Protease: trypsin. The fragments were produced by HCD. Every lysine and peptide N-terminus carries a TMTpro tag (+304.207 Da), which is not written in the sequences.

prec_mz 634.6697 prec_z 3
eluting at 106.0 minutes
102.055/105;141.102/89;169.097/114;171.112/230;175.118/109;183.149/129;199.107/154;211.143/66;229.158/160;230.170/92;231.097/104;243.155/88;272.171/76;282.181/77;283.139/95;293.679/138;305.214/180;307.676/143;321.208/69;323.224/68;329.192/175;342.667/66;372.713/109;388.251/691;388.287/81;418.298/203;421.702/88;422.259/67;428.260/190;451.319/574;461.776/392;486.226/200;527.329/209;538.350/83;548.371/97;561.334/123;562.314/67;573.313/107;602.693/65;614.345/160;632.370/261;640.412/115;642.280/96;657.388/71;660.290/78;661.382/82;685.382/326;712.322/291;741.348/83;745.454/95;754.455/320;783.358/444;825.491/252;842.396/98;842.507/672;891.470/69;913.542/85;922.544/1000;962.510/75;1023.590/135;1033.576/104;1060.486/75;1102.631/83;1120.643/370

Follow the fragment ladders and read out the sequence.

The uncharged mass of the precursor at m/z 634.6697 (3+) is 1900.987 Da.

y series, C-terminal residue first, counted from water plus a proton (19.018):
y1 175.118: +156.100 = R
y2 272.171: +97.053 = P
y3 329.192: +57.021 = G
y4 428.260: +99.068 = V
y5 527.329: +99.069 = V
y6 640.412: +113.083 = L/I
y7 754.455: +114.043 = N
y8 825.491: +71.036 = A
y9 922.544: +97.053 = P
y10 1023.590: +101.046 = T
y11 1120.643: +97.053 = P
The gap from the last y ion to the whole peptide (MH+) is 781.35, which corresponds to an unread stretch

Combined: [781.35]PTPANLVVGPR. These steps give only the mass of each gap. L is written for L/I.

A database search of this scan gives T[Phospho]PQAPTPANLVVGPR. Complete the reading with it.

- [TMTpro]-T[Phospho]PQA: calculated 781.370, observed 781.35
Its calculated mass is 1901.010 Da, and the precursor gives 1900.987.

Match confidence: very likely
Ions assigned: 175.12 (y1), 272.17 (y2), 329.19 (y3), 428.26 (y4), 527.33 (y5), 640.41 (y6), 754.46 (y7), 825.49 (y8), 922.54 (y9), 461.78 (y9^2), 1023.59 (y10), 1120.64 (y11), 486.23 (b1), 1102.63 (y11-H2O), 283.14 (internal-PAN), 305.21 (cleaved tag)